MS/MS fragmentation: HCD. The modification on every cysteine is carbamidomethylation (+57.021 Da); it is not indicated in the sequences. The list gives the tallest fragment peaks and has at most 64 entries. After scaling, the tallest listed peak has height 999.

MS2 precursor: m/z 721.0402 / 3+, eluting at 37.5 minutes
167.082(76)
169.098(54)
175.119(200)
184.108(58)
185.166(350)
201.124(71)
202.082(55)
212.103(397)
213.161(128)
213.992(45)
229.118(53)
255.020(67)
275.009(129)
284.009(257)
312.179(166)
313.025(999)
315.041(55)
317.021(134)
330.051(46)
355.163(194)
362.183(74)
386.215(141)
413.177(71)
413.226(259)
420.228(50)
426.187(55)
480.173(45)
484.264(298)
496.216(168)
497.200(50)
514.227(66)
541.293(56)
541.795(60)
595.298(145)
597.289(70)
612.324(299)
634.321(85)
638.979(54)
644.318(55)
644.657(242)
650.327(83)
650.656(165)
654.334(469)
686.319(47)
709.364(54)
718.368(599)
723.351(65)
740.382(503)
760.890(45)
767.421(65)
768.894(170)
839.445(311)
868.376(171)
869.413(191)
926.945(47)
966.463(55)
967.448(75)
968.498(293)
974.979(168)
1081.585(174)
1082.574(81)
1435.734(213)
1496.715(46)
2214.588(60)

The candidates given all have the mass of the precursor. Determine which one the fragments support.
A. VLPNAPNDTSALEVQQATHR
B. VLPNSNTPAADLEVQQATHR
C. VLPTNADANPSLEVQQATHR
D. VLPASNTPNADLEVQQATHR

It is B, VLPNSNTPAADLEVQQATHR. How many b and y ions does each candidate match? 14 for A, 17 for B, 13 for C and 14 for D.

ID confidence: very strong, 99%
Marked peaks:
| m/z | ion |
|---|---|
| 175.119 | y1 +R |
| 312.179 | y2 +H |
| 413.226 | y3 +T |
| 484.264 | y4 +A |
| 612.324 | y5 +Q |
| 740.382 | y6 +Q |
| 839.445 | y7 +V |
| 420.228 | y7 2+ |
| 968.498 | y8 +E |
| 1081.585 | y9 +L |
| 541.293 | y9 2+ |
| 634.321 | y11 2+ +AD |
| 1435.734 | y13 +PA |
| 718.368 | y13 2+ |
| 768.894 | y14 2+ +T |
| 974.979 | y18 2+ |
| 213.161 | b2 +VL |
| 595.298 | y5-NH3 |
| 723.351 | y6-NH3 |
| 362.183 | y6-NH3 2+ |
| 966.463 | y18-NH3 2+ |
| 185.166 | a2 |
| 169.098 | PA internal |
| 184.108 | PN-CO internal |
| 201.124 | DL-CO internal |
| 202.082 | NS internal |
| 212.103 | PN internal |
| 229.118 | DL internal |
| 355.163 | PAAD internal |
| 413.177 | PNSN internal |
| 514.227 | PNSNT internal |
| 597.289 | PAADLE internal |
| 541.795 | y9 2+ iso1 |